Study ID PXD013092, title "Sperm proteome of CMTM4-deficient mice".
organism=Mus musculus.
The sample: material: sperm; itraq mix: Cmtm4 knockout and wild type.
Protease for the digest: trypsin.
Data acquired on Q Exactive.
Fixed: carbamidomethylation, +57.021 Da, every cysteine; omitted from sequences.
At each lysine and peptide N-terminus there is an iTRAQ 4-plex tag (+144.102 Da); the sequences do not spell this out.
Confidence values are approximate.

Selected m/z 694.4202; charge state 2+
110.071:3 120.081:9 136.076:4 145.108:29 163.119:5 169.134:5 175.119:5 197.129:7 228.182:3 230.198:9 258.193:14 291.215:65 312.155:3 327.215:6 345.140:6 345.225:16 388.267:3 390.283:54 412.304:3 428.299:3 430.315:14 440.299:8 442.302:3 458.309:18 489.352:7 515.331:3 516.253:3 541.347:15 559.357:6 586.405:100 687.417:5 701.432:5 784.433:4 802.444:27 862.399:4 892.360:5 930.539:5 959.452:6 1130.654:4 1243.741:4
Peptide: LSLTQDPVVK (near certain, 99%)
PTMs: only the fixed ones; Share of listed intensity explained: 87%; Cleavages seen: 9 of 9; Protein match: Heat shock 70 kDa protein 4L (Hspa4l, P48722); Precursor neutral mass: 1386.826 Da
Peak identities:
mz,ion
145.108,cleaved tag
169.134,int(PV-CO)
197.129,int(PV)
230.198,a1
258.193,b1
291.215,y1
312.155,int(DPV)
327.215,b2-H2O
345.140,int(TQD)
345.225,b2
390.283,y2
430.315,a3
440.299,b3-H2O
458.309,b3
489.352,y3
541.347,b4-H2O
559.357,b4
586.405,y4
687.417,b5
701.432,y5
784.433,b6-H2O
802.444,b6
930.539,y7
1130.654,y9